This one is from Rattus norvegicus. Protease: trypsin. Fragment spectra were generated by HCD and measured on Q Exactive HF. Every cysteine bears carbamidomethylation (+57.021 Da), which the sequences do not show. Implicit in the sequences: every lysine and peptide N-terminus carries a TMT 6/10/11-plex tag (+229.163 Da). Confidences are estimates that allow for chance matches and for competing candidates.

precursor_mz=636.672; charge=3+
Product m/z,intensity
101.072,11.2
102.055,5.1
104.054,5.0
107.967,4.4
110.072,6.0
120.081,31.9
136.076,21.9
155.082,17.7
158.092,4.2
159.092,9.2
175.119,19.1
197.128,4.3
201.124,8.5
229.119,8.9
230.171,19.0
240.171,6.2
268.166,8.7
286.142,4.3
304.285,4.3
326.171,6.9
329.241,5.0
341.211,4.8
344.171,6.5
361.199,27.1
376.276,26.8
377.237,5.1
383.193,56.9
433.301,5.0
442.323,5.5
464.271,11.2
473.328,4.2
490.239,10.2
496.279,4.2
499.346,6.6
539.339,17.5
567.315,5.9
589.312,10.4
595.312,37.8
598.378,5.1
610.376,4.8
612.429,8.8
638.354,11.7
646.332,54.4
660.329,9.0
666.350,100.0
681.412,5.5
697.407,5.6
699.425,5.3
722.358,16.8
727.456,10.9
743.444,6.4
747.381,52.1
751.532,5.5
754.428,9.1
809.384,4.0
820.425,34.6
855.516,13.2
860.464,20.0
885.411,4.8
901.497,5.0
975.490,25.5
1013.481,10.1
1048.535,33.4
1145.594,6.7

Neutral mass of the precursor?
Using (m/z − 1.00728) × 3, the mass is 1906.994 Da.

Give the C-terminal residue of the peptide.
The residue is arginine (R).

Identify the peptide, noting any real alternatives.
- FSMAPGLDLTGVEWR (confidence 99%)

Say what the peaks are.
102.06 = imm(E), 104.05 = imm(M), 120.08 = imm(F), 155.08 = int PG, 158.09 = y1-NH3+, 159.09 = imm(W), 175.12 = y1+, 201.12 = int LD-CO, 229.12 = int LD, 230.17 = tag ion, 268.17 = int PGL, 286.14 = int GLD, 344.17 = y2-NH3+, 361.20 = y2+, 377.24 = b1+, 383.19 = int PGLD, 464.27 = b2+, 490.24 = y3+, 496.28 = int PGLDL, 567.32 = a3+, 589.31 = y4+, 595.31 = b3+, 638.35 = a4+, 646.33 = y5+, 666.35 = b4+, 747.38 = y6+, 820.43 = b6+, 860.46 = y7+, 975.49 = y8+, 1048.54 = b8+, 1145.59 = y10+
Probable second peptide in the scan: IVGLDQVTGMTETAFGSAYK, 4+, precursor 637.35. Ions: 376.28 = y1+, 442.32 = b2+, 499.35 = b3+, 539.34 = y2+, 610.38 = y3+, 612.43 = b4+, 697.41 = y4+, 727.46 = b5+, 754.43 = y5+, 855.52 = b6+, 901.50 = y6+